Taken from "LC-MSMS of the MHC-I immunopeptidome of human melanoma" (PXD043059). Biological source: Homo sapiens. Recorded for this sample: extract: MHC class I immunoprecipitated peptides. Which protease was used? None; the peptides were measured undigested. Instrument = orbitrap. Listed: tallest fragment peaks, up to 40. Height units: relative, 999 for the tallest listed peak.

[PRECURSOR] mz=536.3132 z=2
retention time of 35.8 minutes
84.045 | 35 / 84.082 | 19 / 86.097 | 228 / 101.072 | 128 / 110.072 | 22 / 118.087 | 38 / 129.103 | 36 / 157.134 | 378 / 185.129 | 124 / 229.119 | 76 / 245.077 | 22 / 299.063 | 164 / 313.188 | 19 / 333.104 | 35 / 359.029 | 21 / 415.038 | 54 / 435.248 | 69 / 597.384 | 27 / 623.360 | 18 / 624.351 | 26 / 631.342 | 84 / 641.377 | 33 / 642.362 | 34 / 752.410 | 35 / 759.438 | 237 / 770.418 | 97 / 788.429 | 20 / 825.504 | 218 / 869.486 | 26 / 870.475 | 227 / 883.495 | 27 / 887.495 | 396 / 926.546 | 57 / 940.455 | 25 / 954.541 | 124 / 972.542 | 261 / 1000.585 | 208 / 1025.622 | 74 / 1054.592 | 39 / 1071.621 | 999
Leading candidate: ALQKRLDEV
Certainty: 0.99
Modifications: none | Calculated mass: 1070.6084 Da | Precursor mass error: +3.2 ppm | Backbone bonds with an ion: 7 of 8
Ion assignments:
84.045,imm. E-H2O
84.082,imm. K-NH3
86.097,imm. L/I
101.072,imm. Q
118.087,y1
157.134,a2
185.129,b2
229.119,y2-H2O
245.077,internal DE
313.188,b3
435.248,y7-H2O++
597.384,b5
631.342,y5
759.438,y6
825.504,b7
869.486,y7-H2O
870.475,y7-NH3
887.495,y7
926.546,a8
954.541,b8
1000.585,y8
1071.621,parent